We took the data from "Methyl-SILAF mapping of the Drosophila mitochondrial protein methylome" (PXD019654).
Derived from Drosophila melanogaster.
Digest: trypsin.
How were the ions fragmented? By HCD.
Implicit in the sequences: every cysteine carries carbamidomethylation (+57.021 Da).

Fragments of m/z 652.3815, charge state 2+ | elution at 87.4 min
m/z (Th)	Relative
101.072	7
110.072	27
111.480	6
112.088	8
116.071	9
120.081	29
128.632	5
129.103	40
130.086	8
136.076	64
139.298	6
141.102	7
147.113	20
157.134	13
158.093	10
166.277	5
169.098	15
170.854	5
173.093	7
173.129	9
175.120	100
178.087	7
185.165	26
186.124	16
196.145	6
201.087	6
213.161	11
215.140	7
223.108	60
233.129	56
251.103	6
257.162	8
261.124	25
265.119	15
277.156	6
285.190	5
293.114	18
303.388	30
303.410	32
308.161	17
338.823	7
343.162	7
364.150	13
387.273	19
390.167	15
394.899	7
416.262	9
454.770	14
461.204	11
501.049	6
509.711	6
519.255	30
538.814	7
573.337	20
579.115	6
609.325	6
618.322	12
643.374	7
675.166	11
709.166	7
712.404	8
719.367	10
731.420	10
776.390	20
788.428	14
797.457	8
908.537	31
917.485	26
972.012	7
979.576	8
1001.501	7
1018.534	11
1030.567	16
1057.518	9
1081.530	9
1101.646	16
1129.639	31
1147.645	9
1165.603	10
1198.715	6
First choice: (pyro)-QVPAPVRGEIVR - high
Modifications: cyclisation to pyroglutamate on the N-terminus
Calculated monoisotopic mass: 1302.7408 Da
Mass error: +5.8 ppm
Cleavages seen: 5 of 11
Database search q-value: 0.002
Protein match: aldehyde dehydrogenase (NAD(+)) (Aldh7A1, Q8SXQ1)
Species: Drosophila melanogaster
Precursor neutral mass: 1302.748 Da
Order not fixed by the main ion series: Q1-P3, A4-R7, G8-E9
Peak annotations:
* 175.12 = y1
* 387.27 = y3
* 573.34 = y5
* 308.16 = b3
* 731.42 = b7
* 917.49 = b9
* 1030.57 = b10
* 1129.64 = b11
* 158.09 = y1-NH3
* 257.16 = y2-NH3
* 712.40 = y6-NH3
* 908.54 = y8-NH3
* 454.77 = y8-NH3^2
* 979.58 = y9-NH3
* 538.81 = y10-NH3^2
* 1101.65 = a11
* 643.37 = precursor-H2O^2
* 101.07 = immonium Q
* 112.09 = immonium R-NH3